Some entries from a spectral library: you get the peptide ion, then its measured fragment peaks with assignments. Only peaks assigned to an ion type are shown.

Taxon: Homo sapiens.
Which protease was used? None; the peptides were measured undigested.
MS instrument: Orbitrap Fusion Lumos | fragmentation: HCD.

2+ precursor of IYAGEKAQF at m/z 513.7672
249.160=10000 [a2+] 750.378=9585 [y7+] 136.076=5425 [imm Y] 277.155=3606 [b2+] 913.441=3501 [y8+]
679.341=2937 [y6+] 457.241=2162 [internal-EKAQ] 386.203=1853 [internal-AGEK] 493.277=965 [y4+] 166.086=935 [y1+]
733.346=915 [y7-NH3+] 120.081=729 [imm F] 207.113=678 [internal-YA-CO] 240.134=612 [internal-EK-H2O] 235.108=558 [internal-YA]
896.416=405 [y8-NH3+] 861.447=397 [b8+] 622.318=382 [y5+] 348.192=331 [b3+] 732.368=330 [y7-H2O+]
662.311=320 [y6-NH3+] 421.172=313 [internal-YAGE] 258.108=297 [internal-AGE] 315.166=242 [internal-GEK] 277.119=224 [y2-NH3+]
276.134=194 [y2-H2O+] 200.103=182 [internal-AQ] 258.145=181 [internal-EK] 294.145=169 [y2+] 476.250=143 [y4-NH3+]
292.129=137 [internal-YAG] 297.156=136 [internal-GEK-H2O]
Confidence: 99%

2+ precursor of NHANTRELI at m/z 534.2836
816.457=10000 [y7+] 252.109=4485 [b2+] 525.771=4441 [precursor-NH3++] 745.421=3687 [y6+] 235.082=2607 [b2-NH3+]
477.262=2607 [y8++] 110.071=1398 [imm H] 469.237=991 [b8++ M+1] 323.146=957 [b3+] 460.223=900 [b8-NH3++]
468.737=868 [b8++] 525.282=794 [precursor-H2O++] 412.194=724 [b7++] 209.103=605 [internal-HA] 224.114=581 [a2+]
806.356=510 [b7-NH3+] 403.680=504 [b7-NH3++] 631.377=482 [y5+] 306.119=446 [b3-NH3+] 132.102=328 [y1+]
305.137=274 [b3-H2O+] 823.382=211 [b7+] 530.333=208 [y4+] 919.440=197 [b8-NH3+]
Confidence: 99%

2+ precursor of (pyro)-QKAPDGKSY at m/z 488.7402
666.310=10000 [y6+] 311.171=8402 [b3+] 240.134=5516 [b2+] 737.346=3774 [y7+] 398.204=3549 [b8++]
293.161=3517 [b3-H2O+] 182.081=2680 [y1+] 222.124=2644 [b2-H2O+] 454.231=2344 [y4+] 136.076=2240 [imm Y]
333.658=2226 [y6++] 269.113=1884 [y2+] 708.367=1743 [b7+] 186.124=1731 [internal-GK] 795.401=1660 [b8+]
283.177=1513 [a3+] 569.258=1361 [y5+] 223.107=1132 [b2-NH3+] 648.297=1096 [y6-H2O+] 397.207=841 [y3+]
213.088=762 [internal-PD] 580.275=749 [b6+] 479.736=727 [precursor-H2O++] 523.250=719 [b5+]
Confidence: 99%